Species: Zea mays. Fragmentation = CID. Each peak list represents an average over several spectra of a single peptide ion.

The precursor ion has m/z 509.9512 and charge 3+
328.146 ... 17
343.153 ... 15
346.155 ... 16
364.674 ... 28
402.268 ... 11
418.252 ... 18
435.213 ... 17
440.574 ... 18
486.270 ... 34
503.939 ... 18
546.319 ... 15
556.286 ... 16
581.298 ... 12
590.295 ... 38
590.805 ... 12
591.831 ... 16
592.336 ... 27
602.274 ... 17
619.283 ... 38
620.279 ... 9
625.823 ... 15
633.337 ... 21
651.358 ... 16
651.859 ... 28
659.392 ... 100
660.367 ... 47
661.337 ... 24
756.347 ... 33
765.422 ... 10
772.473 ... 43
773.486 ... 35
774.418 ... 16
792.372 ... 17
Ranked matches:
1. AHHTATHLLQSALK	very strong, 99%
Modifications: none | Formula: C67H110N22O19 | Monoisotopic mass: 1526.8318 Da | Backbone bonds with an ion: 7 of 13
Labelled peaks: 418.25: y4 | 546.32: y5 | 659.39: y6 | 772.47: y7 | 591.83: y11++ | 660.37: y12++ | 440.57: y12+++ | 346.16: b3 | 619.28: b6 | 756.35: b7 | 435.21: b8++ | 651.36: y12-H2O++ | 651.86: y12-NH3++ | 328.15: b3-H2O | 590.30: b11-H2O++ | 625.82: b12-H2O++ | 503.94: p-H2O+++ | 590.81: b11-H2O++ iso1 | 620.28: b6 iso1 | 773.49: y7 iso1